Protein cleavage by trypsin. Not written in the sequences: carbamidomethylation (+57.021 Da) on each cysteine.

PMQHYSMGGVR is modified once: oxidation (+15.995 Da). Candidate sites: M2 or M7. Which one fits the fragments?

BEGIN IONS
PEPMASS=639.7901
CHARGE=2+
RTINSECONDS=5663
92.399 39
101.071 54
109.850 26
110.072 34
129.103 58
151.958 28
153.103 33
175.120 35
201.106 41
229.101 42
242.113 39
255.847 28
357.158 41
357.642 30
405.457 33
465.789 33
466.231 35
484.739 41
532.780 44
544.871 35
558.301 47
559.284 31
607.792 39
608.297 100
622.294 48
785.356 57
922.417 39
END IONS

Result: site M7, PMQHYSM[Oxidation]GGVR. The evidence from b2 at 229.101, y6 at 622.294 and y7 at 785.356 fits M7 and not M2.

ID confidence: almost certain
Annotated peaks: {"y7": 785.356, "imm(Q)": 101.071, "y6": 622.294, "y6-CH4SO": 558.301, "b2": 229.101, "a2": 201.106, "b3": 357.158, "y8": 922.417, "precursor-CH4SO²⁺": 607.792, "y1": 175.120, "imm(H)": 110.072}